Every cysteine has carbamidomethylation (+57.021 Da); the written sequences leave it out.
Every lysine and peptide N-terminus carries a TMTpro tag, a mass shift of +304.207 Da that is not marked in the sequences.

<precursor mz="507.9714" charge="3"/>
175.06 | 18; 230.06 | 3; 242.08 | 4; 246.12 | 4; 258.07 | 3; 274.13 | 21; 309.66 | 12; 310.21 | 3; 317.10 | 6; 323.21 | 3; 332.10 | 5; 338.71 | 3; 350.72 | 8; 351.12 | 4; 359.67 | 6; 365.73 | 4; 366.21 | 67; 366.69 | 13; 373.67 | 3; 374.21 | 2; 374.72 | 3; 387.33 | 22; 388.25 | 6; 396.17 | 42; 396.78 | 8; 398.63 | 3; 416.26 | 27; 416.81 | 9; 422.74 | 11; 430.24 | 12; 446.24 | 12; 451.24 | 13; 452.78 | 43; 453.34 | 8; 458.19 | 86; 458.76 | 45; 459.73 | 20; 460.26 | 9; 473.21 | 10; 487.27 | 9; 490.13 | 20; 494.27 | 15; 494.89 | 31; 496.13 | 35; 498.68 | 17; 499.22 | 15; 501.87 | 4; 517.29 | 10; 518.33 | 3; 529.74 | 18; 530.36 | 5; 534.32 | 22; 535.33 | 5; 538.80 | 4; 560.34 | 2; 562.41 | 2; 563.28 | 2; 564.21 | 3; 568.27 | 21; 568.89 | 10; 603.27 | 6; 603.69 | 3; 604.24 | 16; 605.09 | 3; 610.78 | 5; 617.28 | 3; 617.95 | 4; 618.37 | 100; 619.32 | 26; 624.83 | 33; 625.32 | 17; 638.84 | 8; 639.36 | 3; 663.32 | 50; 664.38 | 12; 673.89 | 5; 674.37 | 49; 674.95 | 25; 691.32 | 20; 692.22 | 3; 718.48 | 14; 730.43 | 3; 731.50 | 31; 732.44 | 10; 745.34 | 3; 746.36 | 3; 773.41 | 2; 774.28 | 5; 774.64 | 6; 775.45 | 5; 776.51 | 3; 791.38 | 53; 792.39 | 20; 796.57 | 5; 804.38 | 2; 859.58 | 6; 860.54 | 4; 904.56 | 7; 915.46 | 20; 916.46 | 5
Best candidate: TVLIQEM(ox)IVR, 0.99
Modified residues: oxidation on M7
Molecular formula: C61[13C]7H121N15[15N]2O19S
Monoisotopic mass: 1520.8921 Da
Matched intensity: 47%
Measured neutral mass: 1520.892 Da
Order taken from the database: T1-L3
Peaks accounted for: 618.37 b3, 791.38 y6, 663.32 y5, 674.37 b9++, 452.78 y7++, 396.17 y6++, 624.83 b8++, 731.50 b4, 494.89 b6++, 619.32 b3 isotope, 387.33 y3, 534.32 y4, 274.13 y2, 568.27 b7++, 792.39 y6 isotope, 175.06 y1, 664.38 y5 isotope, 430.24 b5++, 517.29 y4-NH3, 732.44 b4 isotope, 487.27 b2-H2O, 904.56 y7, 388.25 y3 isotope, 859.58 b5, 535.33 y4 isotope, 860.54 b5 isotope, 518.33 y4-NH3 isotope, 773.41 y6-H2O

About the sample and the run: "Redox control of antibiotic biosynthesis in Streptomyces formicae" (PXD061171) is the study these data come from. The sample originates from Streptomyces formicae. Recorded for this sample: material: whole-cell biomass; medium: SFM agar; time: 5 days growth. Digestion protease: trypsin. MS/MS on Orbitrap Eclipse, fragmentation by CID. Fragment m/z values are accurate only to about 0.5.